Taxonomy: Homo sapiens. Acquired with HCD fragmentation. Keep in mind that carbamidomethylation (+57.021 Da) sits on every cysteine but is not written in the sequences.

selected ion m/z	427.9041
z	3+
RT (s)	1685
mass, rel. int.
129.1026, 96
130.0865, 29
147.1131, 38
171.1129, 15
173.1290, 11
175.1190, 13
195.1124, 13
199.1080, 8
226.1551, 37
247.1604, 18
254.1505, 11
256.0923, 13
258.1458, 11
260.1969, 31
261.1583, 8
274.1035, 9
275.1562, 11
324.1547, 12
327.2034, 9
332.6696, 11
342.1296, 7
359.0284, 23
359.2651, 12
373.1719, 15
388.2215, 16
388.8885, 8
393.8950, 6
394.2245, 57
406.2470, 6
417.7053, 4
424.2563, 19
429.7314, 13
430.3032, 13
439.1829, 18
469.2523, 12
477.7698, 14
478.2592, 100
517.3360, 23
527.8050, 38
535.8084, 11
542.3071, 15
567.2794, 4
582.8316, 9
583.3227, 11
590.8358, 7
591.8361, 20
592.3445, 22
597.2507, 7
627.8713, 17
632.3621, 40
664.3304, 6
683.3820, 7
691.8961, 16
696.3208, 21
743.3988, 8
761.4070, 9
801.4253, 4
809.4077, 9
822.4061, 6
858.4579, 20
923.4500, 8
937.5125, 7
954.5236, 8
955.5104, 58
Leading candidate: TPKPPQ[Deamidated]DSAVIK
Estimated confidence: probable
Calculated monoisotopic mass: 1280.6976 Da
Measured neutral mass: 1280.690 Da
Order taken from the database: none
Ion assignments: {"478.2592": "y(9)++", "129.1026": "y(1)-H2O", "955.5104": "y(9)", "394.2245": "y(11)+++", "632.3621": "y(6)", "147.1131": "y(1)", "226.1551": "internal PK", "260.1969": "y(2)", "130.0865": "y(1)-NH3", "517.3360": "y(5)", "858.4579": "y(8)", "424.2563": "b(4)", "439.1829": "internal PPQ[Deamidated]D", "542.3071": "y(10)++", "171.1129": "a(2)", "373.1719": "internal DSAV", "256.0923": "internal DSA-H2O", "430.3032": "y(4)", "429.7314": "y(8)++", "195.1124": "internal PP", "359.2651": "y(3)", "469.2523": "y(9)-H2O++", "324.1547": "internal PPQ[Deamidated]", "258.1458": "internal SAV", "327.2034": "b(3)", "274.1035": "internal DSA", "761.4070": "y(7)", "261.1583": "b(5)++", "923.4500": "b(9)", "199.1080": "b(2)", "743.3988": "y(7)-H2O", "590.8358": "y(11)++", "342.1296": "internal PQ[Deamidated]D", "597.2507": "internal PPQ[Deamidated]DSA", "664.3304": "internal PKPPQ[Deamidated]D", "406.2470": "b(4)-H2O", "417.7053": "b(8)-H2O++"}